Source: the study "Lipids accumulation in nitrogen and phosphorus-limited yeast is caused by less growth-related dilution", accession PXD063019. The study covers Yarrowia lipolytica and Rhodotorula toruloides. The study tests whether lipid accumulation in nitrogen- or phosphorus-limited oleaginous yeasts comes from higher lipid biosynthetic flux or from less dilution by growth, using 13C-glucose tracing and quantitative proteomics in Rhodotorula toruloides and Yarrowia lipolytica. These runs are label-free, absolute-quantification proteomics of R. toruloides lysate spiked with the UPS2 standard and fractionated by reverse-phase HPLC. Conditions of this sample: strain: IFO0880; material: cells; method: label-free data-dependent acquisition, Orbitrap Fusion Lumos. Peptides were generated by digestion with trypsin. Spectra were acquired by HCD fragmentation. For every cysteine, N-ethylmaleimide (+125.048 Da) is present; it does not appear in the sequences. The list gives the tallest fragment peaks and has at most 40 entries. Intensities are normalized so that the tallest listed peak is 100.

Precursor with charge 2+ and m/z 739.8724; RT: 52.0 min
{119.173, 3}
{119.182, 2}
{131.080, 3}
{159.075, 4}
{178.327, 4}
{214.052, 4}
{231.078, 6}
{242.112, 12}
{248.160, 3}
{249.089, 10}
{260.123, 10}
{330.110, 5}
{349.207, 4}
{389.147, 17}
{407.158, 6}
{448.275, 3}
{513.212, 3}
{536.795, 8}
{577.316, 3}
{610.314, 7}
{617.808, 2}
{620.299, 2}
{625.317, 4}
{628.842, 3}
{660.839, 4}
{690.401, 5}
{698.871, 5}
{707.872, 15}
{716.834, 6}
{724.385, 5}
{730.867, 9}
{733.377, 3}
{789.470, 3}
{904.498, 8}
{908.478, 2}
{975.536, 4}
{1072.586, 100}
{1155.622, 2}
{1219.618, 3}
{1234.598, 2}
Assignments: 248.160: y2 +TK, 349.207: y3 +T, 448.275: y4 +V, 577.316: y5 +E, 690.401: y6 +L, 789.470: y7 +V, 904.498: y8 +D, 975.536: y9 +A, 1072.586: y10 +P, 536.795: y10²⁺, 1219.618: y11 +M[Oxidation], 610.314: y11²⁺, 660.839: y12²⁺ +T, 159.075: b2 +SA, 260.123: b3 +T, 407.158: b4 +M[Oxidation], 1155.622: y11-CH4SO, 628.842: y12-CH4SO²⁺, 242.112: b3-H2O, 389.147: b4-H2O, 131.080: a2, 707.872: p-CH4SO²⁺, 730.867: p-H2O²⁺, 231.078: int TM[Oxidation]-H2O, 249.089: int TM[Oxidation], 625.317: int PADVLE
Top candidate: SATM[Oxidation]PADVLEVTTK - 99%
Molecular formula: C62H107N15O24S
Error: -2.1 ppm
Bond coverage: 11 of 13
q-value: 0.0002
Observed mass: 1477.730 Da
Specificity: one end was not made by the enzyme
Stretches of unproven order: S1-A2, T13-K14